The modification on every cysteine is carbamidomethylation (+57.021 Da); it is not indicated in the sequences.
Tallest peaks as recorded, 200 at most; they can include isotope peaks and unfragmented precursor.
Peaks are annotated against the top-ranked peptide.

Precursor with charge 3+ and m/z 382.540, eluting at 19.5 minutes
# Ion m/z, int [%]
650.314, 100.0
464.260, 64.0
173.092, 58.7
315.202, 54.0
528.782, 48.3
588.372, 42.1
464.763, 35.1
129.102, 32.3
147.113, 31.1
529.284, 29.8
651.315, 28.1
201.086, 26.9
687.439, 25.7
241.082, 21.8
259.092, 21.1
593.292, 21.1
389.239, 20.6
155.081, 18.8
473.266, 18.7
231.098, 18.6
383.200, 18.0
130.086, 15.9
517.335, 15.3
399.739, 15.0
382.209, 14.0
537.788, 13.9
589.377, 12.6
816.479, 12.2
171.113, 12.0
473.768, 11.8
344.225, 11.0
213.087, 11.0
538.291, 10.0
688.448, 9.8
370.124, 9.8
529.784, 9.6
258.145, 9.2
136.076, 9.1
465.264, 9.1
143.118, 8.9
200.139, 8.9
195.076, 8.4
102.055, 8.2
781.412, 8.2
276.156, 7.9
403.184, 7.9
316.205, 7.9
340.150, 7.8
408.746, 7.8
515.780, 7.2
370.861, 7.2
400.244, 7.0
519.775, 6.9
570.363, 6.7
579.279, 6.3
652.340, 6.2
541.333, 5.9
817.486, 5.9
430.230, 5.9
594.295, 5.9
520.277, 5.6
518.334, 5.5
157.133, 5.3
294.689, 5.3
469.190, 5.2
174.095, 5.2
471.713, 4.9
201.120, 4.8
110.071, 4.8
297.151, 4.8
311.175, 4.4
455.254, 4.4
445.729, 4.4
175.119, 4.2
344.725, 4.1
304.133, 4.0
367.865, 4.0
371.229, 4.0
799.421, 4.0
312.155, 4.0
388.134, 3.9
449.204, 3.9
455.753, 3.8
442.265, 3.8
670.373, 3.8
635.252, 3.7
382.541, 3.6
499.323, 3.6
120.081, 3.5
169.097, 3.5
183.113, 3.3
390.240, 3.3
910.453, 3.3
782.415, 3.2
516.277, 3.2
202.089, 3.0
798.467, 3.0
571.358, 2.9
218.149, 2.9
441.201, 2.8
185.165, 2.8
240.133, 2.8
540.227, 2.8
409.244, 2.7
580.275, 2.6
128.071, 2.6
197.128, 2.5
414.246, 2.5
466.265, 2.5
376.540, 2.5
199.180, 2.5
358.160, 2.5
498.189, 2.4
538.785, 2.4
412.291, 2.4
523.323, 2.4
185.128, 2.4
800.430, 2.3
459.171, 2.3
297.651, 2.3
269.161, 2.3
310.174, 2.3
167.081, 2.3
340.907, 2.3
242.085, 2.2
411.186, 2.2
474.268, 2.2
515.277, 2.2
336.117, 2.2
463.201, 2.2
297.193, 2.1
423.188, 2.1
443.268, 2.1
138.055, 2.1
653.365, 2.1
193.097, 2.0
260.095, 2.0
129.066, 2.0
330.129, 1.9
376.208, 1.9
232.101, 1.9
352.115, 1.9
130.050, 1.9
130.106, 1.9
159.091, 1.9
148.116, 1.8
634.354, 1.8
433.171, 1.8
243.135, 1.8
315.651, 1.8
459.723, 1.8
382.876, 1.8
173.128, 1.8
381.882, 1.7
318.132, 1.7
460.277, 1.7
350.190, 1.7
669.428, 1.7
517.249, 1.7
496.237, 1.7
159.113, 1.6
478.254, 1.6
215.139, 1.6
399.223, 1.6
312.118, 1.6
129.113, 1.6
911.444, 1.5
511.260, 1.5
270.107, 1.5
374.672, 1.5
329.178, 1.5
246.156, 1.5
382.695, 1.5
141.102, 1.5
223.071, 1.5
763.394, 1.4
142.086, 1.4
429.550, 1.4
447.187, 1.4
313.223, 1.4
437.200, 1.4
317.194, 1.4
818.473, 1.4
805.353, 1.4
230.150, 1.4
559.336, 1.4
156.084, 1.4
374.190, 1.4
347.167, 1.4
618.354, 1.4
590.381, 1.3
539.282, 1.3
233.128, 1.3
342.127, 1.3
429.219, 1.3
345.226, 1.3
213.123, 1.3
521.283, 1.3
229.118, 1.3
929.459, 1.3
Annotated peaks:
- y1 +K, 147.113
- y2 +E, 276.156
- y3 +L, 389.239
- y4 +K, 517.335
- y5 +A, 588.372
- y5++, 294.689
- y6 +V, 687.439
- y6++, 344.225
- y7 +E, 816.479
- y7++, 408.746
- y8++ +E, 473.266
- y9++ +E, 537.788
- b2 +AE, 201.086
- b3 +E, 330.129
- b4 +E, 459.171
- y1-H2O, 129.102
- y1-NH3, 130.086
- y2-H2O, 258.145
- y3-H2O, 371.229
- y4-H2O, 499.323
- y5-H2O, 570.363
- y6-H2O, 669.428
- y7-H2O, 798.467
- y7-H2O++, 399.739
- y8-H2O++, 464.260
- y9-H2O++, 528.782
- b3-H2O, 312.118
- b5-H2O, 540.227
- a2, 173.092
- p-H2O+++, 376.540
- p+++, 382.541
- int(VA-CO), 143.118
- int(VA), 171.113
- int(AK), 200.139
- int(LE-CO), 215.139
- int(EV), 229.118
- int(EE-CO), 231.098
- int(EE-H2O), 241.082
- int(LE), 243.135
- int(EE), 259.092
- int(AKL), 313.223
- int(EEV-H2O), 340.150
- int(EEV), 358.160
- int(EEE-H2O), 370.124
- int(EEE), 388.134
- int(VAKL), 412.291
- int(AKLE), 442.265
- Imm-E, 102.055
- y1 isotope, 148.116
- a2 isotope, 174.095
- b2 isotope, 202.089
- int(EE-CO) isotope, 232.101
- int(EE-H2O) isotope, 242.085
- int(EE) isotope, 260.095
- y6++ isotope, 344.725
- y6++ 2nd isotope, 345.226
- p+++ isotope, 382.876
- y3 isotope, 390.240
- y7-H2O++ isotope, 400.244
- y7++ isotope, 409.244
- int(AKLE) isotope, 443.268
- y8-H2O++ isotope, 464.763
- y8-H2O++ 2nd isotope, 465.264
- y8++ isotope, 473.768
- y8++ 2nd isotope, 474.268
- y4 isotope, 518.334
- y9-H2O++ isotope, 529.284
- y9-H2O++ 2nd isotope, 529.784
- y9++ isotope, 538.291
- y5 isotope, 589.377
- y5 2nd isotope, 590.381
- y7 isotope, 817.486
ID: AEEEVAKLEK, 0.99
Modified residues: none
Elemental formula: C49H84N12O19
Share of listed intensity explained: 57%
Bond coverage: 9 of 9
Neutral mass: 1144.598 Da
Order not fixed by the main ion series: none

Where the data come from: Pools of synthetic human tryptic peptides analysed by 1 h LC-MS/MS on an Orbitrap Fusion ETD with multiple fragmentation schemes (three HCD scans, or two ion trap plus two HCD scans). Experimental condition: run type: standard. Fragmentation | HCD. These are synthetic peptides, not a digest.